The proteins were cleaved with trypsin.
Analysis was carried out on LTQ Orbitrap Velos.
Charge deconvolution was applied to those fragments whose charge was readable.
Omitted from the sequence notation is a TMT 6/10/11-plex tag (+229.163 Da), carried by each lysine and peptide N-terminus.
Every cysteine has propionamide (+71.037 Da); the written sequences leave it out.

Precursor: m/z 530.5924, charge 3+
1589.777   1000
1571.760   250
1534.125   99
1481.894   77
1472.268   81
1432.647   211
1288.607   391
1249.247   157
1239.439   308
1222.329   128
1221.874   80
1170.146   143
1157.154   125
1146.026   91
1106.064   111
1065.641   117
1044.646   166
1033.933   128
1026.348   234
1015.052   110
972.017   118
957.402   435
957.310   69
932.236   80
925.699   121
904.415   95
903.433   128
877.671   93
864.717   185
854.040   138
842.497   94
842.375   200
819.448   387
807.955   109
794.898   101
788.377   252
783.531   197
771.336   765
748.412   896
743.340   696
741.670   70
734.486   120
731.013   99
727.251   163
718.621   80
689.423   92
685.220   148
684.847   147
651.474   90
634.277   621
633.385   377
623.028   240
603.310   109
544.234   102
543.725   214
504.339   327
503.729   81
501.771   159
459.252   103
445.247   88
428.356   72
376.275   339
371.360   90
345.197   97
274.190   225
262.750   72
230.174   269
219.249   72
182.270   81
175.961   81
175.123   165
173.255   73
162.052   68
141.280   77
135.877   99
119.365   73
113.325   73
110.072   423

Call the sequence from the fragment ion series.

Taking the precursor at m/z 530.5924 with its charge of 3+, we get a neutral mass of 1588.755 Da.

From a start of water plus a proton (19.018), the y ions read from the C-terminal end:
y1 376.275: +357.257 = K(+229.16)
y2 504.339: +128.064 = Q
y3 633.385: +129.046 = E
y4 748.412: +115.027 = D
y5 819.448: +71.036 = A
Difference between MH+ and the last y ion: 770.31 = an unassigned stretch

b fragments, read from the N-terminus, starting with one proton (1.007):
b1 345.197: +344.190 = D with the terminal +229.16
b3 634.277: +289.080 = a gap that could be C(+71.04) + D
b4 771.336: +137.059 = H
b5 842.375: +71.039 = A
b6 957.402: +115.027 = D
From the final b ion to the full peptide (MH+, water subtracted): 614.35 = an unassigned stretch

What the steps support is D<289.080>HADEQK; they leave the rest open.

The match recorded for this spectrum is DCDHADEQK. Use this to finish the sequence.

- C(pam)D: calculated 289.073, observed 289.080
Its calculated mass is 1588.756 Da, and the precursor gives 1588.755.

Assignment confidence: almost certain, 99%
Peak labels:
  1589.777 precursor
  748.412 y_4
  771.336 b_4
  743.340 a_4
  634.277 b_3
  957.402 b_6
  110.072 imm. H
  819.448 y_5
  633.385 y_3
  376.275 y_1
  504.339 y_2
  230.174 tag ion
  543.725 b_7++
  842.375 b_5
  345.197 b_1